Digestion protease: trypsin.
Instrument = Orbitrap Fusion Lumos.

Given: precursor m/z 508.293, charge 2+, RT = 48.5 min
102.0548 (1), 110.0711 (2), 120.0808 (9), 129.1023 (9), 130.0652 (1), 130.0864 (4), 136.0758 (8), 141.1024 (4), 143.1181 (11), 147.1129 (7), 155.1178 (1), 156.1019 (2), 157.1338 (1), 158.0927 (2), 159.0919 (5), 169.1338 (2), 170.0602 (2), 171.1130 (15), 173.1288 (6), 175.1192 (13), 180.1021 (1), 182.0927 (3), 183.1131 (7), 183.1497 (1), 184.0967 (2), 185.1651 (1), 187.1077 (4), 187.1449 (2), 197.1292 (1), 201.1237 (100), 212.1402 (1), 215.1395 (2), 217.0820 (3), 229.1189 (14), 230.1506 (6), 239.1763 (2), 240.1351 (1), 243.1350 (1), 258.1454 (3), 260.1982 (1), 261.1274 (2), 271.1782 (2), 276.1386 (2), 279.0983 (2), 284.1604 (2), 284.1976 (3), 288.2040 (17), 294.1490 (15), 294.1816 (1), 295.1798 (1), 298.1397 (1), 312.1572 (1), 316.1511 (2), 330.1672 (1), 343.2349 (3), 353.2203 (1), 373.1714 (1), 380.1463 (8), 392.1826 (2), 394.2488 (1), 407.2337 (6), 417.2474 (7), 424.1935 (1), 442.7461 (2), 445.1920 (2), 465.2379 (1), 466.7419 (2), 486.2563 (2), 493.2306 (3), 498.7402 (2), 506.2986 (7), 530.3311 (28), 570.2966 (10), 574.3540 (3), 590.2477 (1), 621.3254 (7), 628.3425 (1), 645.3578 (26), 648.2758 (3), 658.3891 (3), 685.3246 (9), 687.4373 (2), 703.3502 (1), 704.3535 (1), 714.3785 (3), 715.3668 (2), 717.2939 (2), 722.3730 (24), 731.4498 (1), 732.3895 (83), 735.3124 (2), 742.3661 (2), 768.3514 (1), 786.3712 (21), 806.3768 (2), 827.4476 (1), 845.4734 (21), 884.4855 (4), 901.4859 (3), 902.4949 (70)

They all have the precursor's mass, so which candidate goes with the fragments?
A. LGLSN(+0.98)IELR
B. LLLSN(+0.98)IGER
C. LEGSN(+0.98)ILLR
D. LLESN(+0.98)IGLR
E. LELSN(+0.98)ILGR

The answer is A. b and y ions matched to peaks: 11 for A, 2 for B, 4 for C, 3 for D and 3 for E.

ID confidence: 99%
Marked peaks: imm(E) at 102.0548, a2+ at 143.1181, y1-NH3+ at 158.0927, b2+ at 171.1130, internal-LS-CO at 173.1288, y1+ at 175.1192, internal-LS-H2O at 183.1131, internal-LS at 201.1237, internal-IE-CO at 215.1395, internal-N(+0.98)I at 229.1189, internal-GLS-H2O at 240.1351, internal-IE at 243.1350, internal-GLS at 258.1454, y2-NH3+ at 271.1782, b3+ at 284.1976, y2+ at 288.2040, internal-LSN(+0.98)-H2O at 298.1397, internal-LSN(+0.98) at 316.1511, b4-H2O+ at 353.2203, internal-GLSN(+0.98) at 373.1714, y3+ at 417.2474, y8-H2O++ at 442.7461, internal-SN(+0.98)IE at 445.1920, b5+ at 486.2563, y4+ at 530.3311, y5+ at 645.3578, y6-H2O+ at 714.3785, y6-NH3+ at 715.3668, y6+ at 732.3895, y7+ at 845.4734, y8-H2O+ at 884.4855, y8+ at 902.4949